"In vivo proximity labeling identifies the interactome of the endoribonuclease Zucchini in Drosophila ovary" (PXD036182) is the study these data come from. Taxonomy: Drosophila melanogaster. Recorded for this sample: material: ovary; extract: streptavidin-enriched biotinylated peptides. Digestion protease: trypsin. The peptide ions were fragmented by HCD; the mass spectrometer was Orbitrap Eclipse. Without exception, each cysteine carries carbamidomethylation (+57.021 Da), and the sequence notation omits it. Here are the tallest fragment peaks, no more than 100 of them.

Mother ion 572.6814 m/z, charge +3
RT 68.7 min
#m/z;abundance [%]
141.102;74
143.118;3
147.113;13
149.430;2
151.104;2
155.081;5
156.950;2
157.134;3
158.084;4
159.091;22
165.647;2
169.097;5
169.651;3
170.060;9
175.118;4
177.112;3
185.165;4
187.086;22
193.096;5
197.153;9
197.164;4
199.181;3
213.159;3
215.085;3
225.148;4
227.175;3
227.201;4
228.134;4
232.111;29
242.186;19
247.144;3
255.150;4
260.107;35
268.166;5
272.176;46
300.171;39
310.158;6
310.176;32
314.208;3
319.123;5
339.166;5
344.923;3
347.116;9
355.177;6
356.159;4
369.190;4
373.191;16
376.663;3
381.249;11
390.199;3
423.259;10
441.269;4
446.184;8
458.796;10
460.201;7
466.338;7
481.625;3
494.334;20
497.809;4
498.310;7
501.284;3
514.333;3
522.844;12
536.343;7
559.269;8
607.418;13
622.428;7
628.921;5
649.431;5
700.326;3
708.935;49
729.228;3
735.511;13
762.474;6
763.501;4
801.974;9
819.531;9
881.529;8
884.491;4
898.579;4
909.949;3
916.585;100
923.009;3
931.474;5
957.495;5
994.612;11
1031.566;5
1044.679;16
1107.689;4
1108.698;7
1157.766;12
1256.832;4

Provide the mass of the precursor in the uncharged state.
In daltons, 1715.022, from (m/z − 1.00728) × 3.

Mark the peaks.
147.11  y1 +K
310.18  y2 +Y
423.26  y3 +I
536.34  y4 +L
649.43  y5 +L
819.53  y7 +GL
916.59  y8 +P
458.80  y8 2+
1044.68  y9 +K
522.84  y9 2+
1157.77  y10 +L
1256.83  y11 +V
628.92  y11 2+
708.94  y12 2+ +C
801.97  y13 2+ +W
300.17  b2 +LW
460.20  b3 +C
559.27  b4 +V
514.33  y9-NH3 2+
272.18  a2
155.08  int. PG
185.17  int. VL-CO
199.18  int. LL-CO
213.16  int. VL
227.18  int. LL
232.11  int. CV-CO
242.19  int. LK
260.11  int. CV
268.17  int. PGL
319.12  int. WC-CO
347.12  int. WC
373.19  int. CVL
381.25  int. PGLL
446.18  int. WCV
494.33  int. PGLLL
501.28  int. CVLK
607.42  int. PGLLLI
159.09  immonium W

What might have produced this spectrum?
LWCVLKPGLLLIYK
Probability: 99%
Not ruled out: none close

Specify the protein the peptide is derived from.
Oxysterol-binding protein (Orp8, A0A0B4JCZ0), residues 256 to 269; it is shared, with other genes numbering 2.